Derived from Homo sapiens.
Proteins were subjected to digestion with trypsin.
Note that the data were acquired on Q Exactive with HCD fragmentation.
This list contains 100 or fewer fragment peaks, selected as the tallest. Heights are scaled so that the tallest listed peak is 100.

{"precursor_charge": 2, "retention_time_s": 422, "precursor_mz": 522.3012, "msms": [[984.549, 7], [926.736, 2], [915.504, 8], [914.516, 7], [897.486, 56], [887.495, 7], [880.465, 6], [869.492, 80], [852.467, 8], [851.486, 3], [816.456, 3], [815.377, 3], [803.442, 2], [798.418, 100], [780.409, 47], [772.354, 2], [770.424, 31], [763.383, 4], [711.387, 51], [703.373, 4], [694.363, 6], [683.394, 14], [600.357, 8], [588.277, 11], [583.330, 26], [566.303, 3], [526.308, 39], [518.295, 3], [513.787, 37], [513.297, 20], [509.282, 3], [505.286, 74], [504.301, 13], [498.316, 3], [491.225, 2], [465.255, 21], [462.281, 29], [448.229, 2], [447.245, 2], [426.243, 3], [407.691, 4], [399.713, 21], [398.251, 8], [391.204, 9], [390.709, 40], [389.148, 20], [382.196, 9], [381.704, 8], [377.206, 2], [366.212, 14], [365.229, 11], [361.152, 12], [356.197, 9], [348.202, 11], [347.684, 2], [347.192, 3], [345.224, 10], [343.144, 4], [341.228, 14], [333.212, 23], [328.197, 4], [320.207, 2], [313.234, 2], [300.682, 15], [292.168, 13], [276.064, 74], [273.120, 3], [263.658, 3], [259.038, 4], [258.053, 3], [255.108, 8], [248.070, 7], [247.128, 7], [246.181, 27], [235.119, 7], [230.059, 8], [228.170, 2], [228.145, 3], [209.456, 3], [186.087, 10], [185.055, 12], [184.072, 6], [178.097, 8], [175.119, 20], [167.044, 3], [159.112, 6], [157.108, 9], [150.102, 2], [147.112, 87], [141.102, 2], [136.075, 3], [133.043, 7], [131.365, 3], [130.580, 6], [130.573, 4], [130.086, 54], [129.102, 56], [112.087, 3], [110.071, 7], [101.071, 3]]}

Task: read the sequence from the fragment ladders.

The precursor appears at m/z 522.3012 with charge 2+; its neutral mass is 1042.588 Da.

y ladder, starting at 19.018 for water plus a proton, read from the C-terminus:
y1 147.112: +128.094 = K
y2 246.181: +99.069 = V
y3 333.212: +87.031 = S
y5 518.295: +185.083 = possibly A + N, or G + Q
y7 703.373: +185.078 = possibly A + N, or G + Q
y8 816.456: +113.083 = L/I
y9 887.495: +71.039 = A
Subtract the last y ion from the whole peptide (MH+): 156.10 = R

We read the b series from the N-terminus, starting from a proton (1.007):
b2 228.145: +227.138 = possibly A + R, or L/I + N, or Q + V
b3 341.228: +113.083 = L/I
b4 398.251: +57.023 = G
b5 526.308: +128.057 = Q
b6 583.330: +57.022 = G
b7 711.387: +128.057 = Q
b8 798.418: +87.031 = S
b9 897.486: +99.068 = V
From: last b ion; to: whole peptide (MH+ - H2O); difference: 128.10 = K

The peptide RALGQGQSVK is the match, with a theoretical mass of 1042.588 Da. The steps do not tell L from I, so the letters chosen there are not shown by the ladders.

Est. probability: 0.99
Peak annotations:
ion	m/z
imm. Q	101.07
imm. R-17	112.09
y(1)-18	129.10
y(1)-17	130.09
y(1)	147.11
int(GQ)	186.09
b(2)	228.15
y(2)-18	228.17
y(2)	246.18
int(GQS-18)	255.11
b(5)^2	263.66
int(GQS)	273.12
b(6)^2	292.17
a(3)	313.23
y(3)	333.21
b(3)	341.23
b(7)-18^2	347.19
b(7)-17^2	347.68
b(7)^2	356.20
b(8)-18^2	390.71
b(8)-17^2	391.20
b(4)	398.25
b(8)^2	399.71
a(5)	498.32
b(5)-17	509.28
parent-18^2	513.30
parent-17^2	513.79
y(5)	518.30
b(5)	526.31
b(6)-17	566.30
b(6)	583.33
a(7)	683.39
b(7)-17	694.36
y(7)	703.37
b(7)	711.39
a(8)	770.42
b(8)-18	780.41
b(8)	798.42
y(8)	816.46
a(9)	869.49
b(9)-17	880.47
y(9)	887.50
b(9)	897.49